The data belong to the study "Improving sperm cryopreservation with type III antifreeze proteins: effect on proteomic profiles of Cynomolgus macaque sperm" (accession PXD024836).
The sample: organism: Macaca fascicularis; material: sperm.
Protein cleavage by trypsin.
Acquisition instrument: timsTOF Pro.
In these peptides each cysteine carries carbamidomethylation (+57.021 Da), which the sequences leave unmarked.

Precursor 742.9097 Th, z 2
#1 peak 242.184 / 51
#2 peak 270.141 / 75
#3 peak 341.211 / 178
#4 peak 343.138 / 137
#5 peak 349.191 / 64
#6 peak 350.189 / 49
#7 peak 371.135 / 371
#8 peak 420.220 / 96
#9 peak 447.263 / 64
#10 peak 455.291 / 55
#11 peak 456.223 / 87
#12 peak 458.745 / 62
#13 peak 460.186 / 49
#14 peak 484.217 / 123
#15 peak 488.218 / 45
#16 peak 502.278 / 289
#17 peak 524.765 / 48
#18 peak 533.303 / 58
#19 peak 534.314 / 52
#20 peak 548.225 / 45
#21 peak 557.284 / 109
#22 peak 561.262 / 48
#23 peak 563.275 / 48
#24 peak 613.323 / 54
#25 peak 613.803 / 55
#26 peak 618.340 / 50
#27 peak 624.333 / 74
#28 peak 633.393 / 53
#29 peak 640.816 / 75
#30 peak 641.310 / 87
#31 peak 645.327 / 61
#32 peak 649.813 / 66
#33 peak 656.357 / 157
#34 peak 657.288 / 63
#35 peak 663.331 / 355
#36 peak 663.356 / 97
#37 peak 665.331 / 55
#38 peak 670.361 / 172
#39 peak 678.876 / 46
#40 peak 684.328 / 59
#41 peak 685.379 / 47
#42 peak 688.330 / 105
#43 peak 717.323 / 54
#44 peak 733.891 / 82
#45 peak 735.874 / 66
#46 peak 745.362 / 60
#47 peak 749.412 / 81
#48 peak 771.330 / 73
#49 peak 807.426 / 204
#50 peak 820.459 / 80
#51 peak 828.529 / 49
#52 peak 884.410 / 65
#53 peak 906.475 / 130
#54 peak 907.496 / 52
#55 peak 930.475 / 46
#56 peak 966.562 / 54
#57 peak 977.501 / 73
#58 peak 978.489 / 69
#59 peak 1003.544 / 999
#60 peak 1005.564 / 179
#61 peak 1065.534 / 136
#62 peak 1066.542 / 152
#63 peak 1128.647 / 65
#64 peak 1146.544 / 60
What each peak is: y7 at 828.529 | y9 at 1128.647 | y11^2 at 678.876 | b6 at 657.288 | b7 at 771.330 | b8 at 884.410 | b11^2 at 613.323 | y2-18 at 242.184 | y4-18 at 455.291 | y11-17^2 at 670.361 | parent-18^2 at 733.891
Peptide: GAEVYHNLKNVIK, toss-up